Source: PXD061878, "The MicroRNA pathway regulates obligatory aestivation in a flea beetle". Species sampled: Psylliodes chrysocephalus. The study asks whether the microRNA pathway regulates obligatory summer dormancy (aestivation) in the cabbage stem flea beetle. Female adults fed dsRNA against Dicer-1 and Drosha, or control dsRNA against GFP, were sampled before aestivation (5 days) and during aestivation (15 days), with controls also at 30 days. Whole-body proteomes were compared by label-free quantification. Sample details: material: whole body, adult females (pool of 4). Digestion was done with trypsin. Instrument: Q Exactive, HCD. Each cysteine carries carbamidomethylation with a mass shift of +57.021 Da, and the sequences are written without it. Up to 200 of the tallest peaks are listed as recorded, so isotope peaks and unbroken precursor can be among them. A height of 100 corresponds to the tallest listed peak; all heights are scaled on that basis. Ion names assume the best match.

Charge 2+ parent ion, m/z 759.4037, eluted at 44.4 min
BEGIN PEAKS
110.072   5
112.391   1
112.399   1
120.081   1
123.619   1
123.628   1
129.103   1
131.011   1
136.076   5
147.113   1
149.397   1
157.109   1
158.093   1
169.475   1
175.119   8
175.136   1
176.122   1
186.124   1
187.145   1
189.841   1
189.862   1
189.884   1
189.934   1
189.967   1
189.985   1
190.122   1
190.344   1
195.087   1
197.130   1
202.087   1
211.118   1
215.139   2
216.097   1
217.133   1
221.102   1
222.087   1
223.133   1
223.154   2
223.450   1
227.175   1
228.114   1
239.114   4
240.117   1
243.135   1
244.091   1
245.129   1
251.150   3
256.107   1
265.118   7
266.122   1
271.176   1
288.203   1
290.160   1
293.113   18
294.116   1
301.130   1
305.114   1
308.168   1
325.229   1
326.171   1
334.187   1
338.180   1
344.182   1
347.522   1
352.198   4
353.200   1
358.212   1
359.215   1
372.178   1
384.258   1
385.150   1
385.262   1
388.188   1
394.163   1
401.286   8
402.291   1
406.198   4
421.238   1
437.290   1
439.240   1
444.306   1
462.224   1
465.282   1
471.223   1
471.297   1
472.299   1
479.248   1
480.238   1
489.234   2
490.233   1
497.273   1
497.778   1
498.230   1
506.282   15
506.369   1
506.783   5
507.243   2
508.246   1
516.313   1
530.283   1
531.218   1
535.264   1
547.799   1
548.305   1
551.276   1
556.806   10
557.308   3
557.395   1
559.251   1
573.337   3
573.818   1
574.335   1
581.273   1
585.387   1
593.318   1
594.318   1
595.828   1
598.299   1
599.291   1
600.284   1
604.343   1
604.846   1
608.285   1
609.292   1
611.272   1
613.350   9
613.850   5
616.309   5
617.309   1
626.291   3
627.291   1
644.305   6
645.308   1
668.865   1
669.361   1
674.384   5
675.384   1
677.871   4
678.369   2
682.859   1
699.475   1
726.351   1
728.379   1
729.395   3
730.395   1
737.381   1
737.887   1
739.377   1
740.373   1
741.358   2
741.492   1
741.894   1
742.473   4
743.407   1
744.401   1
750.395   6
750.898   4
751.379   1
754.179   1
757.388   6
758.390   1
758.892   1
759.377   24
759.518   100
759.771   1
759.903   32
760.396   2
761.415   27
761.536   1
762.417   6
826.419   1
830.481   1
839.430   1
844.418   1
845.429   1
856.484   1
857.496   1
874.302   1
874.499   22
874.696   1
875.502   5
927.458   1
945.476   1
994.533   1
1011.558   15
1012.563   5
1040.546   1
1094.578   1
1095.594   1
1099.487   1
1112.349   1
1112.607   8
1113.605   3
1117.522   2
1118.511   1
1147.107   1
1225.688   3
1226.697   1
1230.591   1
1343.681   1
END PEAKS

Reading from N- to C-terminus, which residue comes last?
It is arginine (R).

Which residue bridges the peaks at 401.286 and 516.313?
Measured gap 115.027 versus residue mass 115.027: a match to aspartate (D).

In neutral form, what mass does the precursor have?
Neutral mass = 2 × (m/z − 1.00728) = 1516.793 Da.

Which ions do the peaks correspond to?
  110.072 imm(H)
  136.076 imm(Y)
  157.109 y1-H2O
  158.093 y1-NH3
  175.119 y1
  176.122 y1 isotope
  187.145 internal LT-CO
  197.130 internal LT-H2O
  211.118 internal TH-CO
  215.139 internal LT
  221.102 internal TH-H2O
  223.154 internal HL-CO
  227.175 internal LL
  239.114 internal TH
  240.117 internal TH isotope
  243.135 internal EL
  251.150 internal HL
  265.118 a2
  266.122 a2 isotope
  271.176 y2-NH3
  288.203 y2
  293.113 b2
  294.116 b2 isotope
  326.171 internal ELT-H2O
  334.187 internal LTH-H2O
  338.180 internal HLS
  344.182 internal ELT
  352.198 internal LTH
  353.200 internal LTH isotope
  384.258 y3-NH3
  388.188 b3-H2O
  401.286 y3
  402.291 y3 isotope
  406.198 b3
  465.282 internal LTHL
  479.248 a4
  489.234 b4-H2O
  490.233 b4-H2O isotope
  497.273 y9-H2O^2
  497.778 y9-H2O^2 isotope
  506.282 y9^2
  506.783 y9^2 isotope
  507.243 b4
  508.246 b4 isotope
  516.313 y4
  547.799 y10-H2O^2
  548.305 y10-H2O^2 isotope
  556.806 y10^2
  557.308 y10^2 isotope
  573.337 y5
  574.335 y5 isotope
  604.343 y11-H2O^2
  604.846 y11-H2O^2 isotope
  613.350 y11^2
  613.850 y11^2 isotope
  616.309 a5
  617.309 a5 isotope
  626.291 b5-H2O
  627.291 b5-H2O isotope
  644.305 b5
  645.308 b5 isotope
  668.865 y12-H2O^2
  669.361 y12-H2O^2 isotope
  674.384 y6
  675.384 y6 isotope
  677.871 y12^2
  678.369 y12^2 isotope
  729.395 a6
  730.395 a6 isotope
  739.377 b6-H2O
  743.407 y7-H2O
  750.395 precursor-H2O^2
  750.898 precursor-H2O^2 isotope
  757.388 b6
  758.390 b6 isotope
  761.415 y7
  762.417 y7 isotope
  844.418 b7
  845.429 b7 isotope
  856.484 y8-H2O
  874.499 y8
  875.502 y8 isotope
  927.458 b8-H2O
  945.476 b8
  994.533 y9-NH3
  1011.558 y9
  1012.563 y9 isotope
  1112.607 y10
  1113.605 y10 isotope
  1117.522 b10
  1225.688 y11
  1226.697 y11 isotope
  1230.591 b11
  1343.681 b12

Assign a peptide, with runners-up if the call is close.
{"YELTHLSTGDLLR": "99%"}

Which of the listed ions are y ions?
y1, y2, y3, y4, y5, y6, y7, y8, y9, y10, y11 and y12.

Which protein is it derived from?
Adenylate kinase (PSYICH_LOCUS9274, A0A9P0GFB1), residues 158 to 170.

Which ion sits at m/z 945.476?
That's b8 at m/z 945.476, in other words the first 8 residues (YELTHLST), charge 1+.